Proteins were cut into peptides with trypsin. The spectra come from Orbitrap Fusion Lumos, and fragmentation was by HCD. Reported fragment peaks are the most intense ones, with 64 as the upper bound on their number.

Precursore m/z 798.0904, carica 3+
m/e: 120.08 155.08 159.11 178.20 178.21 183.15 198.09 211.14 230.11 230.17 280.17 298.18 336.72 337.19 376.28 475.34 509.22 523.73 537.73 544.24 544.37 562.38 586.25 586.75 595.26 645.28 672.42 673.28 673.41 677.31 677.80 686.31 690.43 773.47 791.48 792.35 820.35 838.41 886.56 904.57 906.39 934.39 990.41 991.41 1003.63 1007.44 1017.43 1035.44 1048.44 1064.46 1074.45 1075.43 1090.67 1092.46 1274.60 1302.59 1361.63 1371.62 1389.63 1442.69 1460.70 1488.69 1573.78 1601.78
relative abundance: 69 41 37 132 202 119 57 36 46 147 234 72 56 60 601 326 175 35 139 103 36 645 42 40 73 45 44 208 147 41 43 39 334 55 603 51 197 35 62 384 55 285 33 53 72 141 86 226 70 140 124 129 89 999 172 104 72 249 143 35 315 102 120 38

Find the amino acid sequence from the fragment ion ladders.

The 3+ precursor ion, m/z 798.0904, has neutral mass 2391.249 Da.

Stepping through the y ions from the C-terminus, beginning from water plus a proton (19.018):
y1 376.28: +357.26 = K(+229.16)
y2 475.34: +99.06 = V
y3 562.38: +87.04 = S
y4 690.43: +128.05 = Q
y5 791.48: +101.05 = T
y6 904.57: +113.09 = L/I
y7 1003.63: +99.06 = V
y8 1090.67: +87.04 = S
From the last y ion to the intact peptide (MH+): 1301.59 = residues not identified by this step

Starting from a proton (1.007), the b series reads from the N-terminus:
b ion 544.24: +543.23 = residues not identified by this step
b ion 673.28: +129.04 = E
b ion 820.35: +147.07 = F
b ion 934.39: +114.04 = N
b ion 1035.44: +101.05 = T
b ion 1092.46: +57.02 = G
b ion 1302.59: +210.13 = a gap that fits L/I + P (order open)
b ion 1389.63: +87.04 = S
b ion 1488.69: +99.06 = V
b ion 1601.78: +113.09 = L/I

Putting the steps together: [543.23 Da]EFNTG[210.13 Da]SVLTQSVK(+229.16). This is not a full sequence. Mass does not tell L from I, so L stands for either.

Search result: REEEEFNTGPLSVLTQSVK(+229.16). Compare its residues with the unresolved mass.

543.23 = REEE (calculated 543.229)
210.13 = PL (calculated 210.137)
The whole peptide comes to 2391.248 Da, against 2391.249 measured.

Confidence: high, 99%
Ion assignments: 120.08 imm. F, 155.08 internal-GP, 183.15 internal-PL-CO, 211.14 internal-PL, 230.11 internal-TQ, 230.17 whole tag, 280.17 internal-PLS-H2O, 298.18 internal-PLS, 336.72 y_4-H2O++, 376.28 y_1, 475.34 y_2, 509.22 b_8-H2O++, 537.73 b_9-H2O++, 544.24 b_4, 544.37 y_3-H2O, 562.38 y_3, 586.25 b_10-H2O++, 586.75 b_10-NH3++, 595.26 b_10++, 645.28 a_5, 672.42 y_4-H2O, 673.28 b_5, 673.41 y_4-NH3, 686.31 b_12-H2O++, 690.43 y_4, 773.47 y_5-H2O, 791.48 y_5, 792.35 a_6, 820.35 b_6, 886.56 y_6-H2O, 904.57 y_6, 906.39 a_7, 934.39 b_7, 1003.63 y_7, 1007.44 a_8, 1017.43 b_8-H2O, 1035.44 b_8, 1064.46 a_9, 1074.45 b_9-H2O, 1075.43 b_9-NH3, 1090.67 y_8, 1092.46 b_9, 1274.60 a_11, 1302.59 b_11, 1361.63 a_12, 1371.62 b_12-H2O, 1389.63 b_12, 1460.70 a_13, 1488.69 b_13, 1573.78 a_14, 1601.78 b_14